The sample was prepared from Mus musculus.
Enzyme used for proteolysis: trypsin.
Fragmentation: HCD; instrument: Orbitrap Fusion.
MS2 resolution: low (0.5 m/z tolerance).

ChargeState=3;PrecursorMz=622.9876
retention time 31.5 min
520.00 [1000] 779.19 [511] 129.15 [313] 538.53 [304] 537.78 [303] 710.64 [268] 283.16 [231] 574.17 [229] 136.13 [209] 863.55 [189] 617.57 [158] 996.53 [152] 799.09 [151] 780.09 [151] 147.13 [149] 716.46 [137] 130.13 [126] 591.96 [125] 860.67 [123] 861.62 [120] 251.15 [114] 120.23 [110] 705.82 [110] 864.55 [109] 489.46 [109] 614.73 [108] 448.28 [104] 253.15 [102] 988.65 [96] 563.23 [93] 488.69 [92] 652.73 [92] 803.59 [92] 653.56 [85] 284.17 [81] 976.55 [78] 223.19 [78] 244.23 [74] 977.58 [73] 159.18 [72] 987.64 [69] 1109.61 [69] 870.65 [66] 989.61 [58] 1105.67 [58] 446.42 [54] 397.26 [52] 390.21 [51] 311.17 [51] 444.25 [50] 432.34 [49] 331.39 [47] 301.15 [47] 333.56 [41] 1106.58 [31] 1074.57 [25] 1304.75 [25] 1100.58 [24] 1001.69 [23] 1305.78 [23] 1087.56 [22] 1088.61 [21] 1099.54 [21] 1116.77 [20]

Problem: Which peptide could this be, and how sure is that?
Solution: FYHDAKEIFGRIQDK (0.99)

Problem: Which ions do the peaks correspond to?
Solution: 120.23 [imm(F)], 129.15 [y1-H2O], 136.13 [imm(Y)], 147.13 [y1], 244.23 [y2-H2O], 283.16 [a2], 311.17 [b2], 390.21 [y3], 432.34 [y7 2+], 446.42 [b7 2+], 448.28 [b3], 488.69 [y8 2+], 520.00 [y13 3+], 563.23 [b4], 574.17 [y14 3+], 617.57 [y10 2+], 652.73 [y11 2+], 710.64 [y12 2+], 716.46 [y6], 779.19 [y13 2+], 803.59 [b13 2+], 860.67 [y14 2+], 863.55 [y7], 864.55 [y7 M+1], 976.55 [y8], 1087.56 [y9-H2O], 1105.67 [y9], 1106.58 [y9 M+1], 1304.75 [y11], 1305.78 [y11 M+1]